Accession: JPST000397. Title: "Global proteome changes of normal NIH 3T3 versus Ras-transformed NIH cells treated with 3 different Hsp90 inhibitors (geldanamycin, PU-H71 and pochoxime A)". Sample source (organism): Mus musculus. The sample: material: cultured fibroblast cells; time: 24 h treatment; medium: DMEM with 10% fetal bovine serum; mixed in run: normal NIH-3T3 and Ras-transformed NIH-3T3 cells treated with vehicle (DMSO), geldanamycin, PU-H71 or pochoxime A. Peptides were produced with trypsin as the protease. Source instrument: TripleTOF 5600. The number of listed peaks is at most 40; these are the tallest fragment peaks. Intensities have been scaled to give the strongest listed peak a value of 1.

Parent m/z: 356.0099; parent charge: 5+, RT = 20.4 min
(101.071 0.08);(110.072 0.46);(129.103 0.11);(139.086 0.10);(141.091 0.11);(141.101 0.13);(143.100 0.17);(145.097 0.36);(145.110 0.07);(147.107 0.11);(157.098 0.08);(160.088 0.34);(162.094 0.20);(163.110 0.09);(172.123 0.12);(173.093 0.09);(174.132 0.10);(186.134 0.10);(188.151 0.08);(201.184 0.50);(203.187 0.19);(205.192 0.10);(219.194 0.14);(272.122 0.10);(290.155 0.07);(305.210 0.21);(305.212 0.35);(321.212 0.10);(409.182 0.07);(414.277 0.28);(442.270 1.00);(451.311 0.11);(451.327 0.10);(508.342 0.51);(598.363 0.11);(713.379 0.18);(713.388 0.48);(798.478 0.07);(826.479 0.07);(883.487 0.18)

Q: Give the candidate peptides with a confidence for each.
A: (itraq8)-HVGDLGNVTAGK(itraq8) (99%)

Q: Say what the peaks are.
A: b1 at 442.270; y2 at 508.342; b4 at 713.388; H immonium at 110.072; internal-TA-CO at 145.097; intact tag at 305.212; a1 at 414.277; b6 at 883.487; b3 at 598.363; y1 at 451.311; internal-VG-CO at 129.103; internal-VGD at 272.122; internal-TA at 173.093; internal-VG at 157.098; b5 at 826.479; a5 at 798.478

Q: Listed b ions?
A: b1, b3, b4, b5 and b6.

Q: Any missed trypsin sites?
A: It has none.